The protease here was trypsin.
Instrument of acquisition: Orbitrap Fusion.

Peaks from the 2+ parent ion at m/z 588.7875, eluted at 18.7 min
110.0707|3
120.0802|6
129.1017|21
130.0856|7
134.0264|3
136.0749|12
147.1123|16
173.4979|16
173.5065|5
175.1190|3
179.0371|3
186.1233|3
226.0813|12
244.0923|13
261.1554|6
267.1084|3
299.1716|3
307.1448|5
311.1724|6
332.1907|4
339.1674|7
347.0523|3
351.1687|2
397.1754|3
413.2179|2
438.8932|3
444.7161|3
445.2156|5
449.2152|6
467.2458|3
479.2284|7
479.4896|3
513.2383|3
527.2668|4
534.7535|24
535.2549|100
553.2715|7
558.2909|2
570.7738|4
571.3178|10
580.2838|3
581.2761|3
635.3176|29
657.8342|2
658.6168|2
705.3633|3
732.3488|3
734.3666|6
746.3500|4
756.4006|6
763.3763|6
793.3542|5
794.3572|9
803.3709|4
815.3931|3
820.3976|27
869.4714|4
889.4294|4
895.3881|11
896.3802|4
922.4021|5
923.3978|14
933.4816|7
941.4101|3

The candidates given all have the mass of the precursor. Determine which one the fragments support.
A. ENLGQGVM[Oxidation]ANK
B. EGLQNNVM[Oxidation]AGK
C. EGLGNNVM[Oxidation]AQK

The answer is ENLGQGVM[Oxidation]ANK, option A. b and y ions with a match: 10 for A, 2 for B and 2 for C.

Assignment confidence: high, 99%
Fragment assignments: y6+ at 635.3176, y8+ at 820.3976, y1-H2O+ at 129.1017, y1+ at 147.1123, b2+ at 244.0923, b2-H2O+ at 226.0813, y6-CH4SO+ at 571.3178, y4+ at 479.2284, b3-H2O+ at 339.1674, y1-NH3+ at 130.0856, y9+ at 933.4816, y7+ at 763.3763, y2+ at 261.1554, y8-CH4SO+ at 756.4006, y8-NH3+ at 803.3709, y3+ at 332.1907, y7-NH3+ at 746.3500, y9++ at 467.2458, internal LGQ at 299.1716, b4-NH3+ at 397.1754